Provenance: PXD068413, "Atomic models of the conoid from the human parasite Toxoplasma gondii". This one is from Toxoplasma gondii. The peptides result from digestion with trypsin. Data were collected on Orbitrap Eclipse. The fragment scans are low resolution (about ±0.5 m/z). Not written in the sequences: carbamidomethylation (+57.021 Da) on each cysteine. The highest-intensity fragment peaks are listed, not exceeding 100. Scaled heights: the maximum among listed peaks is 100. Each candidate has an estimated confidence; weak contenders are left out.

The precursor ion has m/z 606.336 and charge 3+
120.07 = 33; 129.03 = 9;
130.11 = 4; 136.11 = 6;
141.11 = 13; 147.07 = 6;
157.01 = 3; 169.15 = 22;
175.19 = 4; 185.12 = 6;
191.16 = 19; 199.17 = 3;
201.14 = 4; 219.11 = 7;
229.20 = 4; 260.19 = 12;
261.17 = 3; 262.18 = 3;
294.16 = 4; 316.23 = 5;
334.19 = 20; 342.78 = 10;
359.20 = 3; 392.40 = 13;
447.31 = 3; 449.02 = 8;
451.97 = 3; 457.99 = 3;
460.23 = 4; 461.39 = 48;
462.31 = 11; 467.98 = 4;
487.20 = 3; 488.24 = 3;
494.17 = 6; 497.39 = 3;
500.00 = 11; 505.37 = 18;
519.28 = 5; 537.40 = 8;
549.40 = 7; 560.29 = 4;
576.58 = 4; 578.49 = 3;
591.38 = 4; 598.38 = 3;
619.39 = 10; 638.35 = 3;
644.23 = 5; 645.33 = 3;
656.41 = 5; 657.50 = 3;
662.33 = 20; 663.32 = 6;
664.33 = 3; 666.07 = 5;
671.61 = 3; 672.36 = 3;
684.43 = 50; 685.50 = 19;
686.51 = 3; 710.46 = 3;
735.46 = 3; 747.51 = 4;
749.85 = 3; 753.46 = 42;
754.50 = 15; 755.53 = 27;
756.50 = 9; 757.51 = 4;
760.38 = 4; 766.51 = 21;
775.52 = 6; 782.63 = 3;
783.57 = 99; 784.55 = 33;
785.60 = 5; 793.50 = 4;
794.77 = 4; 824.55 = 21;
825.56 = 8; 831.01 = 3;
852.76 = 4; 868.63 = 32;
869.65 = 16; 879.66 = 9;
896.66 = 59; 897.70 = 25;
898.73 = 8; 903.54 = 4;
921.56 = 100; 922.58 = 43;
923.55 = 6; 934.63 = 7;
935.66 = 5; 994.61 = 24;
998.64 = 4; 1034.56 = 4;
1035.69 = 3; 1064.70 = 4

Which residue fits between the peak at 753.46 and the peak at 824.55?
Difference 71.09, in line with alanine (A) (residue mass 71.04).

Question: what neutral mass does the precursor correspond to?
1815.986 Da, the result of (m/z minus 1.00728) times 3.

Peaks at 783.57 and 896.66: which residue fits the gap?
The distance between the peaks is 113.09, which fits the residue mass of leucine or isoleucine (L/I), 113.08.

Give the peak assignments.
260.19  y2 +LK
462.31  y4 +SD
549.40  y5 +S
753.46  y7 +FG
824.55  y8 +A
921.56  y9 +P
461.39  y9 2+
1034.56  y10 +I
782.63  y15 2+
831.01  y16 2+ +P
537.40  b5
342.78  b6 2+ +F
783.57  b7 +V
392.40  b7 2+
896.66  b8 +I
449.02  b8 2+
497.39  b9 2+ +P
1064.70  b10 +A
735.46  y7-H2O
766.51  b7-NH3
755.53  a7
684.43  b6 or y13 2+
120.07  Imm-F
754.50  y7 13C
784.55  b7 13C
825.56  y8 13C
897.70  b8 13C
922.58  y9 13C
1035.69  y10 13C

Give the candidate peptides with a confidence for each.
1. RPPVSFVIPAFGSSDLK (99%)

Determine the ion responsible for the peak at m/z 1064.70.
The peak at m/z 1064.70 belongs to b10, i.e. the first 10 residues (RPPVSFVIPA), charge 1+.

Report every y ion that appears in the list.
y2, y4, y5, y7, y8, y9, y10, y15 and y16.

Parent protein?
Kinesin motor domain-containing protein (TGRH88_010760, A0A7J6KAC7), residues 1444 to 1460.